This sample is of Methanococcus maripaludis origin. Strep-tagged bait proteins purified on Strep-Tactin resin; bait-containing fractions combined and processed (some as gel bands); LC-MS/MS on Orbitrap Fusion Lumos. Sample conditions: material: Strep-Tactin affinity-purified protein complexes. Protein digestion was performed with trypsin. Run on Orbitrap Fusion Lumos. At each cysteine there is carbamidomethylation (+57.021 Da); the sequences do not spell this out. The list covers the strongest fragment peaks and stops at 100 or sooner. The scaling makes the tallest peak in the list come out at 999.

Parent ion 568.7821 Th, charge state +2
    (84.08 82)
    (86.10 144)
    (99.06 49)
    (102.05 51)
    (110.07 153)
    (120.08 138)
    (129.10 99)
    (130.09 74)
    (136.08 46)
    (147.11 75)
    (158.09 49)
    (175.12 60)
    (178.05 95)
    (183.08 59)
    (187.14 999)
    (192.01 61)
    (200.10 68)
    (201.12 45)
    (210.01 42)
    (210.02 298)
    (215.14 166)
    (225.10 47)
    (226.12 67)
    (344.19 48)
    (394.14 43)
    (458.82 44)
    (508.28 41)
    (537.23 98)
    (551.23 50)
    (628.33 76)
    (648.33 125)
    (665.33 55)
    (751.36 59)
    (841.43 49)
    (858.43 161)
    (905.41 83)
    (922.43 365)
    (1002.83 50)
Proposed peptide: TIGNTLENM[+15.9949]K
Assignment confidence: 0.70
Other candidates: something unlisted [0.30]
Ions assigned: 84.08 = K-NH3 immonium; 86.10 = L/I immonium; 102.05 = E immonium; 129.10 = y1-H2O; 130.09 = y1-NH3; 147.11 = y1; 187.14 = a2; 215.14 = b2; 344.19 = y3-CH4SO; 537.23 = y4; 751.36 = y6; 858.43 = y8-CH4SO; 905.41 = y8-NH3; 922.43 = y8